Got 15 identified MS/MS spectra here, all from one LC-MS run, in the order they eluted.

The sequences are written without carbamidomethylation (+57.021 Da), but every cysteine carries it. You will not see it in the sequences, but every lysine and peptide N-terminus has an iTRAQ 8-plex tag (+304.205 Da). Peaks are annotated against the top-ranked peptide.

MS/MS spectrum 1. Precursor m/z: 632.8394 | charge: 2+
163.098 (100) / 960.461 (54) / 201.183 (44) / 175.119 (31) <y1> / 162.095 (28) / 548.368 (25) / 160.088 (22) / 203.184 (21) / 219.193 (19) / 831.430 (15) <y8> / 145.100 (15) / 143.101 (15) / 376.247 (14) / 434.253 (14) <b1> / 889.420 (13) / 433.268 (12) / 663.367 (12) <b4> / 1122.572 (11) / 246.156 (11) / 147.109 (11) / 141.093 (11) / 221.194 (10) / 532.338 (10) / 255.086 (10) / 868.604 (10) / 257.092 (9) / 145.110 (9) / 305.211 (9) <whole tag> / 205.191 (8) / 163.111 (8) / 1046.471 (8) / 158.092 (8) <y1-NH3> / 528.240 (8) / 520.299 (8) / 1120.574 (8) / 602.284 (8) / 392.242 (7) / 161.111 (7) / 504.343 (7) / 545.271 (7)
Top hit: ETGAIGQER
P(correct): 0.90
PTMs: only the fixed ones
Matched intensity: 14%
Taxon: Homo sapiens

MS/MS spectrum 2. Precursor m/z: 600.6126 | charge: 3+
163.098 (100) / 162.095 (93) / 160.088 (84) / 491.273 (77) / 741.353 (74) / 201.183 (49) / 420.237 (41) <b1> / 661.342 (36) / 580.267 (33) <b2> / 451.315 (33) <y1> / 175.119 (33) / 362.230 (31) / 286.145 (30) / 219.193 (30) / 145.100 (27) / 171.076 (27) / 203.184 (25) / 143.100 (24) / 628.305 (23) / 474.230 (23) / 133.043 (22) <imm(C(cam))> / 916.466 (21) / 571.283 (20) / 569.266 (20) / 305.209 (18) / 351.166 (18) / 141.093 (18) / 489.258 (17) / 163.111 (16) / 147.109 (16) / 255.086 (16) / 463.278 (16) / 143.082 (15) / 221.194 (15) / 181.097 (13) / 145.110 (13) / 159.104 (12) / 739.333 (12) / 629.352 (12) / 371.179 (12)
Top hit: DCFTCSNCK
P(correct): 0.90
PTMs: only the fixed ones
Matched intensity: 11%
Taxon: Homo sapiens

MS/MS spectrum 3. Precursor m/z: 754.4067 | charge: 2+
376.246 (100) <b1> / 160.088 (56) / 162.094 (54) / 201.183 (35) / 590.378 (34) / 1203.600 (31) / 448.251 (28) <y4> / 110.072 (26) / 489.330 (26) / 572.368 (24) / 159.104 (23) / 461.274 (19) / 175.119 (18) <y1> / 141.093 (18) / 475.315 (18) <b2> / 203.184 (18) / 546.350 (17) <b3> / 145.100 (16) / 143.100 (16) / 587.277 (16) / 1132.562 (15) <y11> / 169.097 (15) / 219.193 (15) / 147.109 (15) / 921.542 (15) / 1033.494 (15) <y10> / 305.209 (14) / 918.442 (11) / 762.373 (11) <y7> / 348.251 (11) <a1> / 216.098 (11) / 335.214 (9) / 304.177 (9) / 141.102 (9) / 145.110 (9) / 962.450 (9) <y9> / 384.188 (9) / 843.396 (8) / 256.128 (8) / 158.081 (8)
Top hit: AVAAEAQDTATR
P(correct): 0.99
PTMs: only the fixed ones
Matched intensity: 30%
Taxon: Homo sapiens

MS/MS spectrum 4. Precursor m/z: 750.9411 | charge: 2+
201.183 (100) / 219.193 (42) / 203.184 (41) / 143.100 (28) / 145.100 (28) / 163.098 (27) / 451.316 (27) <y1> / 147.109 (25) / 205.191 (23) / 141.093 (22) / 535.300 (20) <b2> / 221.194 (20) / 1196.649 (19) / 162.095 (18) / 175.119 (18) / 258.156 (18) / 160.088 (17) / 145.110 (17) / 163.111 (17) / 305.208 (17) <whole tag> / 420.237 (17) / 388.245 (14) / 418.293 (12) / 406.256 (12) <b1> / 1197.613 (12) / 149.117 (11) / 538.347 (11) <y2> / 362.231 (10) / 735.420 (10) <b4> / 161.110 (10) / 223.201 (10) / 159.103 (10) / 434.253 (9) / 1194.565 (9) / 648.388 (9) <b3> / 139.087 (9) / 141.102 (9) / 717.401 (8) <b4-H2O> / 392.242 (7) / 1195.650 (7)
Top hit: TEISVESK
P(correct): 0.90
PTMs: only the fixed ones
Matched intensity: 15%
Taxon: Homo sapiens

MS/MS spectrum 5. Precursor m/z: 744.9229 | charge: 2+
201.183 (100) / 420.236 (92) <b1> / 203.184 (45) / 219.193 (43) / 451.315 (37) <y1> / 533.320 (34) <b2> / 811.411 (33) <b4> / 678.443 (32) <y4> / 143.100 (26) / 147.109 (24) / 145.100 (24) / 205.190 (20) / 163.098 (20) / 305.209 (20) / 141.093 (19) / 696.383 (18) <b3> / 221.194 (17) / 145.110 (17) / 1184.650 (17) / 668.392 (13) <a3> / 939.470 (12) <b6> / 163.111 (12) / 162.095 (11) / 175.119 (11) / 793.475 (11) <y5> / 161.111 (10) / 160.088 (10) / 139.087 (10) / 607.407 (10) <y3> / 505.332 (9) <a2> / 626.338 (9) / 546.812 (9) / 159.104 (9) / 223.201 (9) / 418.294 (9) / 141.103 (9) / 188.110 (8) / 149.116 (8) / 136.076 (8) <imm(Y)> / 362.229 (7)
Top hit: DLYDAGVK
P(correct): 0.99
PTMs: only the fixed ones
Matched intensity: 37%

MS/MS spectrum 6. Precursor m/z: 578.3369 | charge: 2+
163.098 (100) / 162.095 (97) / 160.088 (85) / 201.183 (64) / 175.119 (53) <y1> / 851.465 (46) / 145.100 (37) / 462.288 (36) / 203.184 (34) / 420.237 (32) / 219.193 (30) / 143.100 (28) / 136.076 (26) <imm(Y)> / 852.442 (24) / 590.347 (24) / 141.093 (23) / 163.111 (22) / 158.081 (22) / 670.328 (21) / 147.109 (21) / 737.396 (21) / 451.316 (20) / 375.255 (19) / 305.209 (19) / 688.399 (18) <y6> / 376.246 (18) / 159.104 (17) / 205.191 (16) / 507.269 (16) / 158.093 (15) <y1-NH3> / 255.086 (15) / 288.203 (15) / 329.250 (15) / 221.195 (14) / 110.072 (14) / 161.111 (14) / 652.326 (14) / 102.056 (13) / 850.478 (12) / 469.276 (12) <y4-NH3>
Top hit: YTTPLTR
P(correct): 0.90
PTMs: only the fixed ones
Matched intensity: 11%
Taxon: Homo sapiens

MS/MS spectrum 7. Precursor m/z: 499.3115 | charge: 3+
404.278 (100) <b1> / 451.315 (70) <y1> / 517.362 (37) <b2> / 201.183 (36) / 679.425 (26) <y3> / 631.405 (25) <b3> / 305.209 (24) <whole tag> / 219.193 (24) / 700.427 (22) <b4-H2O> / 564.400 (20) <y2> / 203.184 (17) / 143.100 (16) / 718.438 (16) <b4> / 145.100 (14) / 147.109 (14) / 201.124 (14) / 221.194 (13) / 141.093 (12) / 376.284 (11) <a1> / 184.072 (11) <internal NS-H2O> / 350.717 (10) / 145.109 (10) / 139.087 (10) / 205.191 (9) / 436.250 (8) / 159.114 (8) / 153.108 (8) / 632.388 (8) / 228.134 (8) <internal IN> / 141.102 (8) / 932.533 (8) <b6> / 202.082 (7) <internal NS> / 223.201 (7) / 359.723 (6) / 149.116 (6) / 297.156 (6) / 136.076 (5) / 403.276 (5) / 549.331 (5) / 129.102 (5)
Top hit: VINSVDIK
P(correct): 0.99
PTMs: only the fixed ones
Matched intensity: 58%
Taxon: Homo sapiens

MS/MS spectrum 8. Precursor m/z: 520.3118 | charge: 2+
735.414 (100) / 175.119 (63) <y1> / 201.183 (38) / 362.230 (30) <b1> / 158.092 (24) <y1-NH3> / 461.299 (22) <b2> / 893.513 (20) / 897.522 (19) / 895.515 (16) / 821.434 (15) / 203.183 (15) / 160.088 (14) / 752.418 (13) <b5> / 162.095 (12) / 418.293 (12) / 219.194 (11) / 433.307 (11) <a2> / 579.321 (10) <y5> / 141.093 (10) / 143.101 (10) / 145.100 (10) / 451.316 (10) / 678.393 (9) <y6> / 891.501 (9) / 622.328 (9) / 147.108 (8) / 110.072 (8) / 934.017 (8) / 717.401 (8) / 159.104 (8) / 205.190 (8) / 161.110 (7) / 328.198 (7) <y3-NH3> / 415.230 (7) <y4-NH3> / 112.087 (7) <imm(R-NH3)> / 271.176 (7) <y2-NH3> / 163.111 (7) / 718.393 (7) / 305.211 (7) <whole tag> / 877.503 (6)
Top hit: GVFSGLR
P(correct): 0.98
PTMs: only the fixed ones
Matched intensity: 35%

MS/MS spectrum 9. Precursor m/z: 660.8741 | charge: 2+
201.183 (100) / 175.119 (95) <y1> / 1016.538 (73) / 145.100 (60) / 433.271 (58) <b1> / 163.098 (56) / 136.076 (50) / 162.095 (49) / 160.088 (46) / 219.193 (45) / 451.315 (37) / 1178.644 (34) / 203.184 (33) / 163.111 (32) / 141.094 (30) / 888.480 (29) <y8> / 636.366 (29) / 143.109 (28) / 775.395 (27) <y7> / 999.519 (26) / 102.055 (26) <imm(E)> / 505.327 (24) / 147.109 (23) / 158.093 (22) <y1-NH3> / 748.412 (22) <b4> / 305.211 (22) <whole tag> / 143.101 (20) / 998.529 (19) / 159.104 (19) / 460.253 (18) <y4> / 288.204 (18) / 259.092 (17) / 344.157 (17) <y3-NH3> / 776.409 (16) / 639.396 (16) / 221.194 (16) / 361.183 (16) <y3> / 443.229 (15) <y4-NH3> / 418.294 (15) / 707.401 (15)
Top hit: QLDSIVGER
P(correct): 0.99
PTMs: only the fixed ones
Matched intensity: 28%

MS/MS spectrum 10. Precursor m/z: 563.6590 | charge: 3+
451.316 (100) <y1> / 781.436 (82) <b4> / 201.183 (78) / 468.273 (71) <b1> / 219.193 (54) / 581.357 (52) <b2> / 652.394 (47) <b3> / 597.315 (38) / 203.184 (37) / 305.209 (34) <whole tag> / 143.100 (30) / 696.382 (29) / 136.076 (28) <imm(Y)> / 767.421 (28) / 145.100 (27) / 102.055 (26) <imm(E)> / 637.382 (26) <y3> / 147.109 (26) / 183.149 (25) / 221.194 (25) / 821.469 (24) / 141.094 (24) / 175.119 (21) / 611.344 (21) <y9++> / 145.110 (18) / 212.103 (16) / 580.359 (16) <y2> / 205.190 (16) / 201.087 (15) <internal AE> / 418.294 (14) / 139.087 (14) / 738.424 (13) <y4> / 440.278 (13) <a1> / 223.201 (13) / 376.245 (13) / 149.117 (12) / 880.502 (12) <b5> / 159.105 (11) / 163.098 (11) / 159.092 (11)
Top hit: YLAEVATGEK
P(correct): 0.99
PTMs: only the fixed ones
Matched intensity: 47%
Taxon: Homo sapiens

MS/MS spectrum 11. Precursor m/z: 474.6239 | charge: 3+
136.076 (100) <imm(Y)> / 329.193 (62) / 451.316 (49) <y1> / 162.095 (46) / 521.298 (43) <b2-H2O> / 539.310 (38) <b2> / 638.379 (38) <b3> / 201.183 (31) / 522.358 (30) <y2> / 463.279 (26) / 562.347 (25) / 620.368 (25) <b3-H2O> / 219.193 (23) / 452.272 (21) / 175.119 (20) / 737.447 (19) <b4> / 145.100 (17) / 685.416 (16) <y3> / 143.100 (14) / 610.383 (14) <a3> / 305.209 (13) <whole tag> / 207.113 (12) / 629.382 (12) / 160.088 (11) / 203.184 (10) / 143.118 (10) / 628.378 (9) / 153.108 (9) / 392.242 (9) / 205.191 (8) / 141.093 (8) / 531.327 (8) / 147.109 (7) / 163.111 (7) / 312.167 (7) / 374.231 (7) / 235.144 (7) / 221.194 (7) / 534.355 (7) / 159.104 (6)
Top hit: FSVVYAK
P(correct): 0.99
PTMs: only the fixed ones
Matched intensity: 46%
Taxon: Homo sapiens

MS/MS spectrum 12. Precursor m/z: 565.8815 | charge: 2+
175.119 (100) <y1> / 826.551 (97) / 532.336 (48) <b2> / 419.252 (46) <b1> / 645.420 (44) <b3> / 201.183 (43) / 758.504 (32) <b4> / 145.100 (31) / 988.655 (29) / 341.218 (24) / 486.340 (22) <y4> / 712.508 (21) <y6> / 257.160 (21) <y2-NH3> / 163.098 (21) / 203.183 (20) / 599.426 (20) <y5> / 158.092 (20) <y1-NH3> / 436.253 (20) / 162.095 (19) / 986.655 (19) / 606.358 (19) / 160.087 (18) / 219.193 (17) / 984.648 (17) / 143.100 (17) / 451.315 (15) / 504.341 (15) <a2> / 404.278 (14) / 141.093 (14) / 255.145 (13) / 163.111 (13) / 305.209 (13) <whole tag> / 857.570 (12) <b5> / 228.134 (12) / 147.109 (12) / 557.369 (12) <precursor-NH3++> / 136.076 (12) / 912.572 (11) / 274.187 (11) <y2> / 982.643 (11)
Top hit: NLILVVR
P(correct): 0.99
PTMs: only the fixed ones
Matched intensity: 45%
Taxon: Homo sapiens

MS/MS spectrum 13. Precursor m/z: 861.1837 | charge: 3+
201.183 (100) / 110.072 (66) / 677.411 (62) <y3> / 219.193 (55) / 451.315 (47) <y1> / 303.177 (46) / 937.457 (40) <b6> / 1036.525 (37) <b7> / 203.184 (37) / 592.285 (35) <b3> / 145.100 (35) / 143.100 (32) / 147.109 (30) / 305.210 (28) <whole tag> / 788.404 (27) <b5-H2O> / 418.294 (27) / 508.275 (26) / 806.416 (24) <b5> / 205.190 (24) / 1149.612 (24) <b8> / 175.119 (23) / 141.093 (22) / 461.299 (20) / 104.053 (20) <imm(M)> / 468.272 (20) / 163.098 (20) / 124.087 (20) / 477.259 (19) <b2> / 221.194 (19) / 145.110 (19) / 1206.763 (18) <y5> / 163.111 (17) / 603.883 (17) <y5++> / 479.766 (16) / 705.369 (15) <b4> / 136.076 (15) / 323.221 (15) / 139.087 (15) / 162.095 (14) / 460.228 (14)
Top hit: GDDITMVLILPKPEK
P(correct): 0.99
PTMs: only the fixed ones
Matched intensity: 36%
Taxon: Homo sapiens

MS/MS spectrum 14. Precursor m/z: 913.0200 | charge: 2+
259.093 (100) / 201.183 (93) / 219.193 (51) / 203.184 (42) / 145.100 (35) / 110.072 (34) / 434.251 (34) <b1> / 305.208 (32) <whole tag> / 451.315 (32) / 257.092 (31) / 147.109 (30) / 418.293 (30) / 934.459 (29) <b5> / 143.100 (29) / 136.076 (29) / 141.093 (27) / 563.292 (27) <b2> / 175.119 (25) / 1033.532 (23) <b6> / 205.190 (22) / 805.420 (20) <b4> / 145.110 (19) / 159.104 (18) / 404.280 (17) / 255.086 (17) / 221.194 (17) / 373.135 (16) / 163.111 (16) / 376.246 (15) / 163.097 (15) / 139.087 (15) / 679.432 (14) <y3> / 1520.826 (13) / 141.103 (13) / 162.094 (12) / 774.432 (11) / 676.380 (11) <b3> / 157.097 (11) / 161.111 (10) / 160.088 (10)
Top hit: EELEEVIKDI
P(correct): 0.99
PTMs: only the fixed ones
Matched intensity: 18%
Taxon: Homo sapiens

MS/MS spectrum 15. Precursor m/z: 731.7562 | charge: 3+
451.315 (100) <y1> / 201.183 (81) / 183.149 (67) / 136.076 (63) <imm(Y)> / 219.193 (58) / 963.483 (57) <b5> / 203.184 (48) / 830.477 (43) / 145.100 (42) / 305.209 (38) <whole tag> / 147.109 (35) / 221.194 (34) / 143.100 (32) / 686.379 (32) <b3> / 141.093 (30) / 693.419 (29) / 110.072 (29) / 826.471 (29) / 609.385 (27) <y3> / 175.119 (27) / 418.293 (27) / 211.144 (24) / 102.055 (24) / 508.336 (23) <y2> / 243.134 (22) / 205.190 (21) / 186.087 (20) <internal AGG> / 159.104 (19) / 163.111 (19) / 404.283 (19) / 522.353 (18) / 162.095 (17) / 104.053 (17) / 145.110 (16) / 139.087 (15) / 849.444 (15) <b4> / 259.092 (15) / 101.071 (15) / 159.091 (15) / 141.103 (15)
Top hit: FYAYNPLAGGLLTGK
P(correct): 0.90
PTMs: only the fixed ones
Matched intensity: 29%

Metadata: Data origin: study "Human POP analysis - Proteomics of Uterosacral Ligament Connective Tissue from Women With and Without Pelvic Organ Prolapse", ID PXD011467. Sample from Homo sapiens. Sample details: material: uterosacral ligament connective tissue. Digestion was done with trypsin. The data come from Q Exactive.